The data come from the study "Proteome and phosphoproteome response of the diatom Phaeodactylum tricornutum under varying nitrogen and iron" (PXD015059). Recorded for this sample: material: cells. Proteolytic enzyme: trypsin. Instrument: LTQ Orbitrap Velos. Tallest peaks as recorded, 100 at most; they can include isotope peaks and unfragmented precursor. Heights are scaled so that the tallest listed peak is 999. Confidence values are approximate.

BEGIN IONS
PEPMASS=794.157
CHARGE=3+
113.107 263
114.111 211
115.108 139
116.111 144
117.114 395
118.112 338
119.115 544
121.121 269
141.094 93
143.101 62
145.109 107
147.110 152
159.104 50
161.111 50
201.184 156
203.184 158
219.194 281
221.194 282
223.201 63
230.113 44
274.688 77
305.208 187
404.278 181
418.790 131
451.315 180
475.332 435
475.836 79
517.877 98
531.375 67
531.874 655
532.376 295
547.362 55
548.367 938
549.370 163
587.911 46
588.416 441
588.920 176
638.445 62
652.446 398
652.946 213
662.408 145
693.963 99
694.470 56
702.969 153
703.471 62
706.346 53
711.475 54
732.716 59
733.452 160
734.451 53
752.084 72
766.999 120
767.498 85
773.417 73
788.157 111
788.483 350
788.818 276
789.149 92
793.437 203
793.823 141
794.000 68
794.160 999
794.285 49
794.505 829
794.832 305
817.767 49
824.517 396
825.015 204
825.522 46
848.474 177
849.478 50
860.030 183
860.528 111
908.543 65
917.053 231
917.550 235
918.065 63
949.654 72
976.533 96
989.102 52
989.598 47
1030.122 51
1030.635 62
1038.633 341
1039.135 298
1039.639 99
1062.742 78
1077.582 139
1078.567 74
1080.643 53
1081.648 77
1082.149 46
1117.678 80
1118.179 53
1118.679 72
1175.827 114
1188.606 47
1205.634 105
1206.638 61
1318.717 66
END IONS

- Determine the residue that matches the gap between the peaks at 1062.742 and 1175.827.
  The spacing of 113.085 matches leucine or isoleucine (L/I), whose residue mass is 113.084.

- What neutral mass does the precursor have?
  Computed: 2379.449 Da. Method: (m/z − 1.00728) × 3.

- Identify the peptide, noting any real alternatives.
  [+304.2054]-VK[+304.2054]LLIQTQDANPK[+304.2054], 99%

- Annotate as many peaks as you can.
  y1	451.315
y2	548.367
y2 2+	274.688
y3	662.408
y4	733.452
y5	848.474
y6	976.533
y7	1077.582
y8	1205.634
y9	1318.717
y12 2+	989.102
b1	404.278
b2 2+	418.790
b3	949.654
b3 2+	475.332
b4	1062.742
b4 2+	531.874
b5	1175.827
b5 2+	588.416
b6 2+	652.446
b7 2+	702.969
b8 2+	766.999
b9 2+	824.517
b10 2+	860.030
b11 2+	917.053
y8-NH3	1188.606
b7-H2O 2+	693.963
b11-NH3 2+	908.543
precursor-H2O 3+	788.157
precursor-NH3 3+	788.483
precursor 3+	794.160
int. QT	230.113
intact tag	305.208
reporter	113.107
reporter	114.111
reporter	115.108
reporter	116.111
reporter	117.114
reporter	118.112
reporter	119.115
reporter	121.121
b3 2+ M+1	475.836
b4 2+ M+1	532.376
y2 M+1	549.370
b5 2+ M+1	588.920
b6 2+ M+1	652.946
b7-H2O 2+ M+1	694.470
b7 2+ M+1	703.471
y4 M+1	734.451
b8 2+ M+1	767.498
precursor-NH3 3+ M+1	788.818
precursor-NH3 3+ M+2	789.149
b9 2+ M+1	825.015
b9 2+ M+2	825.522
y5 M+1	849.478
b10 2+ M+1	860.528
b11 2+ M+1	917.550
y12 2+ M+1	989.598
y8 M+1	1206.638